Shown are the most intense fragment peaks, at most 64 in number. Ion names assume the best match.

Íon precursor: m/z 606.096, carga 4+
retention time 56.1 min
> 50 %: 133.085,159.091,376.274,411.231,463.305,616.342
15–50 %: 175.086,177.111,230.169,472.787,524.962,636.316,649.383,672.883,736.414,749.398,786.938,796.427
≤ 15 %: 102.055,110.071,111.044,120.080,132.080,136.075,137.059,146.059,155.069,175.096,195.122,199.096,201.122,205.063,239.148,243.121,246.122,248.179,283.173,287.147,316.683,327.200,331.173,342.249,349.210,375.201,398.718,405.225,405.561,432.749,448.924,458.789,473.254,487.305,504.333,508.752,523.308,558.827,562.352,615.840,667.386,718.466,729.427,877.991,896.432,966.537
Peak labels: 376.274 -> y1 +K[TMT6plex], 463.305 -> y2 +S, 649.383 -> y3 +W, 736.414 -> y4 +S, 472.787 -> b4++, 523.308 -> b5++ +T, 349.210 -> b5+++, 558.827 -> b6++ +A, 616.342 -> b7++ +D, 411.231 -> b7+++, 672.883 -> b8++ +L, 448.924 -> b8+++, 729.427 -> b9++ +L, 786.938 -> b10++ +D, 524.962 -> b10+++, 316.683 -> y3-NH3++, 877.991 -> b12-H2O++, 201.122 -> LS internal, 110.071 -> immonium H, 136.075 -> immonium Y, 159.091 -> immonium W, 230.169 -> intact tag
Candidates, best first:
- [TMT6plex]-YK[TMT6plex]GHTADLLDLSWSK[TMT6plex], probability 99%
Formula: C103[13C]12H180N23[15N]3O30
Calculated mass: 2420.3672 Da
Bonds covered: 11 of 14
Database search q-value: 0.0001
From protein: WD repeat-containing protein 44 (Wdr44, Q6NVE8)
Taxon: Mus musculus
Order not shown by the fragments: Y1-H4

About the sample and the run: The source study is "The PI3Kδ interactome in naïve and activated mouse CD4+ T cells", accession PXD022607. The sample analysed here came from Mus musculus. Recorded for this sample: material: CD4+ T cell blasts; extract: streptavidin affinity purification; mixed: p110δ-AviTag vs control pull-down, unstimulated vs TCR-stimulated. Protease for the digest: trypsin. Measured on Q Exactive Plus (HCD).